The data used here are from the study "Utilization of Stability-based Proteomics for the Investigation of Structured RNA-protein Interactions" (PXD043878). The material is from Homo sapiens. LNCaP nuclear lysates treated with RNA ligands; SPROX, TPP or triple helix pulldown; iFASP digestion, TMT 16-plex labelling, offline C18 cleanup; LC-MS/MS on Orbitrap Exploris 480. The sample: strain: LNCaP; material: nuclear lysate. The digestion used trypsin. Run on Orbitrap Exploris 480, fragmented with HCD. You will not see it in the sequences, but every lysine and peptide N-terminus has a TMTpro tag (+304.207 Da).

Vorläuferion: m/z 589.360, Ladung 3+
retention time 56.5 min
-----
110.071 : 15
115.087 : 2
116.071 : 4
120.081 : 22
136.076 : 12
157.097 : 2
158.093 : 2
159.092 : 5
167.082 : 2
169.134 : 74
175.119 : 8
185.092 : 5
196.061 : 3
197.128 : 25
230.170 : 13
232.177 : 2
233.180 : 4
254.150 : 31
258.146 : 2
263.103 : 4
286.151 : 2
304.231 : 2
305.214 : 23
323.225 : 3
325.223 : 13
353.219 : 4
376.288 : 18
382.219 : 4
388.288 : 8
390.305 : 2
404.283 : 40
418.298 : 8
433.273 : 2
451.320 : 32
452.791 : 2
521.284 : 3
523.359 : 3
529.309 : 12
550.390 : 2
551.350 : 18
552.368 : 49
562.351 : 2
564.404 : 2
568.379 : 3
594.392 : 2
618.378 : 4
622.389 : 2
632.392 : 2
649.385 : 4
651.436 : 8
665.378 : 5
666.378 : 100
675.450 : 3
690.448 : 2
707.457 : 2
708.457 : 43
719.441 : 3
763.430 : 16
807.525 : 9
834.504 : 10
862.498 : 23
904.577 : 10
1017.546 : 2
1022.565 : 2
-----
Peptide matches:
1. VFDPVPVGVTK: 0.99
PTMs: only the fixed ones
Backbone bonds with an ion: 10 of 10
Observed mass: 1765.058 Da
Order taken from the database: none
Peak assignments:
* 120.081 = Imm-F
* 157.097 = int VG
* 169.134 = int PV-CO
* 197.128 = int PV
* 254.150 = int PVG
* 258.146 = int GVT
* 263.103 = int FD
* 305.214 = whole tag
* 353.219 = int VPVG
* 376.288 = a1
* 404.283 = b1
* 451.320 = y1
* 452.791 = y6 2+
* 523.359 = a2
* 551.350 = b2
* 552.368 = y2
* 651.436 = y3
* 666.378 = b3
* 690.448 = y4-H2O
* 708.457 = y4
* 763.430 = b4
* 807.525 = y5
* 834.504 = a5
* 862.498 = b5
* 904.577 = y6